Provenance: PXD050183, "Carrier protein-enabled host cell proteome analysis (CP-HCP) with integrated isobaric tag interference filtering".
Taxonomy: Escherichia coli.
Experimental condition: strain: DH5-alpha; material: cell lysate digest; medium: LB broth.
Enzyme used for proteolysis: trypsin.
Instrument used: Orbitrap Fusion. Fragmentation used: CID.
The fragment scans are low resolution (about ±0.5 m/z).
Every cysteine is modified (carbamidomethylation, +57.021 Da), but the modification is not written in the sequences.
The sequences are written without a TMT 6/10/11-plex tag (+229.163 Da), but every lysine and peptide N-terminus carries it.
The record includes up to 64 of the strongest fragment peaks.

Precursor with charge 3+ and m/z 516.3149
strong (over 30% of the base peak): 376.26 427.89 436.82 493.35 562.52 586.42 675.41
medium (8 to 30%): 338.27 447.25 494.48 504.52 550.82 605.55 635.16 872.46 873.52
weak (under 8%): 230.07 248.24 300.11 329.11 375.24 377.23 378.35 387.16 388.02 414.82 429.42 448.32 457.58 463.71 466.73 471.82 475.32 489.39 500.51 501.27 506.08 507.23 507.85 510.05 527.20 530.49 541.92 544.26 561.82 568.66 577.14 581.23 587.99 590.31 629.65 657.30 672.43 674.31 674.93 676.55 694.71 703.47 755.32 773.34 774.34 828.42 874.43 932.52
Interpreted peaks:
338.27: y4^2
376.26: y1
377.23: y1 isotope
387.16: b7^2
427.89: b8-H2O^2
436.82: b8^2
447.25: y2
448.32: y2 isotope
493.35: b9^2
544.26: y3-H2O
550.82: b10^2
586.42: b11^2
672.43: b6
675.41: y4
676.55: y4 isotope
773.34: b7
774.34: b7 isotope
872.46: b8
Proposed peptide: GGLAGSTVLDAK, high
Mods: only the fixed ones
Molecular formula: C62[13C]8H121N15[15N]2O21
Monoisotopic mass: 1545.9132 Da
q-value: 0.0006
From protein: 2-hydroxy-3-oxopropionate reductase (garR, P0ABQ2)
Location: 207-218
Protein's organism: Escherichia coli
Observed mass: 1545.923 Da